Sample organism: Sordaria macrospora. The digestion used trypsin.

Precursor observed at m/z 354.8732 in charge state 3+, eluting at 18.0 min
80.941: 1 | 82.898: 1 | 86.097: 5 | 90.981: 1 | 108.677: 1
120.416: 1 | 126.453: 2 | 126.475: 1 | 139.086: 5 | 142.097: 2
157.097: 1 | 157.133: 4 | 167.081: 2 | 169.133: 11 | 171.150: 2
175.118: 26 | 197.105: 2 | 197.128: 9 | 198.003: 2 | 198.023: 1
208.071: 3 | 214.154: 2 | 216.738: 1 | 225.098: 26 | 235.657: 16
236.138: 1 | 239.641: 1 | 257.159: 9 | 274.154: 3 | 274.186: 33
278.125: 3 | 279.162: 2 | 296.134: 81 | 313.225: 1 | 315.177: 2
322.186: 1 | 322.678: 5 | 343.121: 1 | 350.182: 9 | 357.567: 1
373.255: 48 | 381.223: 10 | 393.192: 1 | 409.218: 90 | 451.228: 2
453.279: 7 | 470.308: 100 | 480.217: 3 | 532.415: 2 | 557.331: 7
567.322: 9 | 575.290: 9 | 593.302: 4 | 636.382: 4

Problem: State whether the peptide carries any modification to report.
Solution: No, none to report.

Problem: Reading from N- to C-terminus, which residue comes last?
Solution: The residue is arginine (R).

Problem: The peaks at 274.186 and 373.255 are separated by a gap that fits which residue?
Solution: The difference is 99.069, which corresponds to valine (V), residue mass 99.068.

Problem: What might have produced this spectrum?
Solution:
#1 SHALPSPVVR	0.99

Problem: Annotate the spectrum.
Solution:
175.118  y1 +R
274.186  y2 +V
373.255  y3 +V
470.308  y4 +P
235.657  y4^2
225.098  b2 +SH
296.134  b3 +A
409.218  b4 +L
593.302  b6 +PS
257.159  y2-NH3
453.279  y4-NH3
636.382  y6-H2O
278.125  b3-H2O
575.290  b6-H2O
197.105  a2
381.223  a4
169.133  PV-CO internal
197.128  PV internal
322.186  HAL internal
86.097  imm. L/I